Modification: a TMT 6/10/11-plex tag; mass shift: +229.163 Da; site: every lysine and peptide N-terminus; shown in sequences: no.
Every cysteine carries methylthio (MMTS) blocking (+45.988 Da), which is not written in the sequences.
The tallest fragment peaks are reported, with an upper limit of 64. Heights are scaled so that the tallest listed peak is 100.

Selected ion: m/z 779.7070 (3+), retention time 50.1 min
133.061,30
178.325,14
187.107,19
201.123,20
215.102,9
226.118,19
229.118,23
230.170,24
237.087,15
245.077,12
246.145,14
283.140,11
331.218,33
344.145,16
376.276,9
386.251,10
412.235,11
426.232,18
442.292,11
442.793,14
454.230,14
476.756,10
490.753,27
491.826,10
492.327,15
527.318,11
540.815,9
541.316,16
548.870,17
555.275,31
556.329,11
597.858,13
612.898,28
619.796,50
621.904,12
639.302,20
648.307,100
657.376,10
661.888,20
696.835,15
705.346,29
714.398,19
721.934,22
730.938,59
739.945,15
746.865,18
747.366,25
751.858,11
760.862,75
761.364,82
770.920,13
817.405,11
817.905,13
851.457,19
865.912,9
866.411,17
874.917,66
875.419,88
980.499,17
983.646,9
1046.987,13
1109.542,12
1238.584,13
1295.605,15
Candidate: TPGATGHEEEGPQLDVEDLN
ID confidence: 99%
Could also be: -
Cleavages seen: 14 of 19
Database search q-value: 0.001
Taxon: Mus musculus
Specificity: one end was not made by the enzyme
Fragment ions: 133.06 y1 | 187.11 int DV-CO | 215.10 int DV | 226.12 int PQ | 229.12 y2-NH3 | 230.17 whole tag | 245.08 int ED | 246.15 y2 | 283.14 int GPQ | 331.22 b1 | 344.15 y3-NH3 | 426.23 b7(2+) | 454.23 int PQLD | 490.75 b8(2+) | 555.28 b9(2+) | 556.33 b4 | 619.80 b10(2+) | 639.30 b11-H2O(2+) | 648.31 b11(2+) | 657.38 b5 | 696.84 b12(2+) | 714.40 b6 | 751.86 b13-H2O(2+) | 760.86 b13(2+) | 761.36 b13(2+) isotope | 851.46 b7 | 865.91 b15-H2O(2+) | 866.41 b15-NH3(2+) | 874.92 b15(2+) | 875.42 b15(2+) isotope | 980.50 b8 | 1109.54 b9 | 1238.58 b10 | 1295.61 b11

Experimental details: The sample was prepared from Mus musculus. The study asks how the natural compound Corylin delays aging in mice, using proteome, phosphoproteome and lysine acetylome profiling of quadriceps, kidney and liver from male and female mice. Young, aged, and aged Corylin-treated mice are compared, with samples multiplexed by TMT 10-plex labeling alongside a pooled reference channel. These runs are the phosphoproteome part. Sample details: strain: C57BL/6J; material: quadriceps muscle; extract: TiO2 phosphopeptide enrichment (acetyl-lysine flow-through); sex: male; mixed groups: young, aged, aged + Corylin, pooled reference. The protease here was trypsin. Which instrument? Orbitrap Fusion Lumos.